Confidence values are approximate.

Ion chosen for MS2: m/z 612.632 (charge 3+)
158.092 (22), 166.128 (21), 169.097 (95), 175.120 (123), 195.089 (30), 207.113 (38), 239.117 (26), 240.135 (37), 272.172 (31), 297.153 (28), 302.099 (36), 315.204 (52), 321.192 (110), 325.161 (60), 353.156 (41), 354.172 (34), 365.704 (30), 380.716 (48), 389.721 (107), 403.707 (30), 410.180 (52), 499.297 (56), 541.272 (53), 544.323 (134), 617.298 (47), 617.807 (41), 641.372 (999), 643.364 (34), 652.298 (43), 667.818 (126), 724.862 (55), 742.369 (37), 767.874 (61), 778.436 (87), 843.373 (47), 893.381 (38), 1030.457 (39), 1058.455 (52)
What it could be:
1) SGAHGIEGDSFHPAANIR, 90%
PTMs: none | Chemical formula: C78H118N26O26 | Theoretical neutral mass: 1834.8711 Da | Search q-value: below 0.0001 | Neutral mass: 1834.874 Da
Fragment assignments: y1-NH3 = 158.092, int PA = 169.097, y1 = 175.120, int HG = 195.089, int PAA = 240.135, int EGD = 302.099, y6^2+ = 321.192, a4 = 325.161, b4 = 353.156, y7^2+ = 389.721, b5 = 410.180, y5 = 544.323, y6 = 641.372, b7 = 652.298, y14^2+ = 742.369, y7 = 778.436, b10-H2O = 893.381, a11 = 1030.457, b11 = 1058.455

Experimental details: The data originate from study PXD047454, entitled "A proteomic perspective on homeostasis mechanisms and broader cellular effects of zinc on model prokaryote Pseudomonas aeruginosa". Sampled organism(s): Pseudomonas aeruginosa PAO1. Proteomic study of how zinc availability affects Pseudomonas aeruginosa, comparing cultures grown in M9 minimal medium with or without 14.2 µM added Zn2+. Strain MPAO1 and a cntM knockout unable to make the zinc-complexing metabolite pseudopaline were used, with biological triplicates analysed by both DDA and DIA. Digestion protease: trypsin. The data come from Q Exactive.